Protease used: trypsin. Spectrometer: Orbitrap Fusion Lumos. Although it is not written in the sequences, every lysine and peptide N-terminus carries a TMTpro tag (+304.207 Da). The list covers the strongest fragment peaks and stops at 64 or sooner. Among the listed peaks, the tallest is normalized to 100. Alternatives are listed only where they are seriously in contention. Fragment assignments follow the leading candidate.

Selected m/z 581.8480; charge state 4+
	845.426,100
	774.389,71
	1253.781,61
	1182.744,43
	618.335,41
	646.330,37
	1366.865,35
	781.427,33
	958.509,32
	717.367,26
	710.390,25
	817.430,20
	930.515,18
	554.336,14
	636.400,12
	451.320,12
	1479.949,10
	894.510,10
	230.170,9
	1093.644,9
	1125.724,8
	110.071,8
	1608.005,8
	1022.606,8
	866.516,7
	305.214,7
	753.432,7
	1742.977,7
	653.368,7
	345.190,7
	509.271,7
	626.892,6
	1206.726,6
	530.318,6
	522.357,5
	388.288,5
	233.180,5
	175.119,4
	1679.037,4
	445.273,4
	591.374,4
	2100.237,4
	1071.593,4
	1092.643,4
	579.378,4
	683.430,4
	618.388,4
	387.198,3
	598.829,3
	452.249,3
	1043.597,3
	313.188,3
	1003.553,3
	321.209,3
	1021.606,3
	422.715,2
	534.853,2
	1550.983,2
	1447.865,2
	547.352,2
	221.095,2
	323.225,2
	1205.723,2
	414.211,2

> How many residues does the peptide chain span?
16 amino acid residues.

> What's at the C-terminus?
K (lysine).

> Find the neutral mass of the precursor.
Applying (m/z − 1.00728) × 4 yields 2323.363 Da.

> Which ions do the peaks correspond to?
immonium H = 110.071 | tag ion = 305.214 | AGAI internal = 313.188 | b6-H2O++ = 414.211 | b2-CH4SO = 445.273 | y1 = 451.320 | b1 = 452.249 | b2 = 509.271 | y2 = 522.357 | y5++ = 534.853 | GGK internal = 547.352 | y3 = 579.378 | a3 = 618.335 | y4-H2O = 618.388 | y4 = 636.400 | b3 = 646.330 | b4-CH4SO = 653.368 | b5-CH4SO = 710.390 | b4 = 717.367 | b5 = 774.389 | b6-CH4SO = 781.427 | a6 = 817.430 | b6 = 845.426 | b7-CH4SO = 894.510 | a7 = 930.515 | b7 = 958.509 | a8 = 1043.597 | b8 = 1071.593 | y6 = 1125.724 | y7 = 1182.744 | y8 = 1253.781 | y9 = 1366.865 | y10 = 1479.949 | y11 = 1550.983 | y12 = 1608.005 | y13 = 1679.037

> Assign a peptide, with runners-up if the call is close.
{"M[Oxidation]GHAGAIIAGGKGGAK": "99%"}

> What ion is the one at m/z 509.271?
You are looking at b2 at m/z 509.271, which corresponds to the first 2 residues (MG), charge 1+.